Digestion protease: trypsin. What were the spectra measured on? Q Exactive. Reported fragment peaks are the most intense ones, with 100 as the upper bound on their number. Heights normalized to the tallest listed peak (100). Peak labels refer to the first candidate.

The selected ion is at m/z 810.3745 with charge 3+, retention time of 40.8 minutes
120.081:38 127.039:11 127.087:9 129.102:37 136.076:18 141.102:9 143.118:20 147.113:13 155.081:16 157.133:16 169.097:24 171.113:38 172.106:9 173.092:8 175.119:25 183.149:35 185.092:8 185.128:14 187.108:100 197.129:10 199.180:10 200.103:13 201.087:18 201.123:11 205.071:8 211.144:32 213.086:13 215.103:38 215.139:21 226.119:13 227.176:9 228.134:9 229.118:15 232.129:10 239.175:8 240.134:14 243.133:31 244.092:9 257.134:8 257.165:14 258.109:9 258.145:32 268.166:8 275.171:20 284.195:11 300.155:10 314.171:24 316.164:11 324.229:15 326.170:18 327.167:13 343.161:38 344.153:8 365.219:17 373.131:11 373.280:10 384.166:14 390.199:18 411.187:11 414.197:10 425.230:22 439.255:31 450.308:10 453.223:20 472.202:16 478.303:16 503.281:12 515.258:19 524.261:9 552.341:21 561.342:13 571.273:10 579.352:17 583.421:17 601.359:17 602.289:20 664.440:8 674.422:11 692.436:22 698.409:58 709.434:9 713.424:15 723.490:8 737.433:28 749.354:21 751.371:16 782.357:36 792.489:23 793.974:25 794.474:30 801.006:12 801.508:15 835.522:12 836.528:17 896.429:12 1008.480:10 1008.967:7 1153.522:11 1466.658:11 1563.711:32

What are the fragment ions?
120.081: immonium F
175.119: y1
187.108: a2
215.103: b2
240.134: int(APA)
316.164: int(PAF)
343.161: b3
411.187: int(PPTD)
414.197: b4
453.223: int(PAFH)
515.258: y4
602.289: y5
749.354: y6
782.357: y13 2+
896.429: y7
1153.522: y9
1466.658: y12
1563.711: y13

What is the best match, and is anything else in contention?
1. DVQAPAFHPPTDEQFFSPQDR 0.99

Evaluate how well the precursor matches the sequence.
By calculation the m/z is 810.3767, which means an error of -2.8 ppm.